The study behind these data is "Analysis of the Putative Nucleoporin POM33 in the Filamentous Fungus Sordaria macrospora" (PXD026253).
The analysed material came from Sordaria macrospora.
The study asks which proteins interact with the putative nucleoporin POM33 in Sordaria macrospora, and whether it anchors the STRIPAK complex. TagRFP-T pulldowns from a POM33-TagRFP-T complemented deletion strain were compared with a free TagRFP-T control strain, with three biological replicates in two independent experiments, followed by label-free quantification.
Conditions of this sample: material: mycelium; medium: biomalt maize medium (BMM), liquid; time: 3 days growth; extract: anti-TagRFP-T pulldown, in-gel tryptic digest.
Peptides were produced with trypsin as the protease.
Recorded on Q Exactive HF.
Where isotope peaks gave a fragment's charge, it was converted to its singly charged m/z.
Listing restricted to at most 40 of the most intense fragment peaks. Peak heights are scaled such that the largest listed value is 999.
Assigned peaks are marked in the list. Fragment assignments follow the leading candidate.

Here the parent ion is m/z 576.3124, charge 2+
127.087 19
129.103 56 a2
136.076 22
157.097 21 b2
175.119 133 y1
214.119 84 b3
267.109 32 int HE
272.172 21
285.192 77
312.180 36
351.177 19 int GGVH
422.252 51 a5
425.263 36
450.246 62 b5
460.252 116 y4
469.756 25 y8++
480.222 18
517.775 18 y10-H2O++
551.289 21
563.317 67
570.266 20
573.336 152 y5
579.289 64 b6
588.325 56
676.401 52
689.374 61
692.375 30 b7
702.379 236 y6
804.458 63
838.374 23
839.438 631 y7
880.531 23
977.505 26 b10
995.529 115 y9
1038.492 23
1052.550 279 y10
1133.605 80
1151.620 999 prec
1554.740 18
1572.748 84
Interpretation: VGGVHEIGLDR (high, 99%)
Modified residues: none; Chemical formula: C49H82N16O16; Calculated monoisotopic mass: 1150.6095 Da; Mass error: +0.7 ppm; Taxon: Sordaria macrospora; Order not shown by the fragments: G8-D10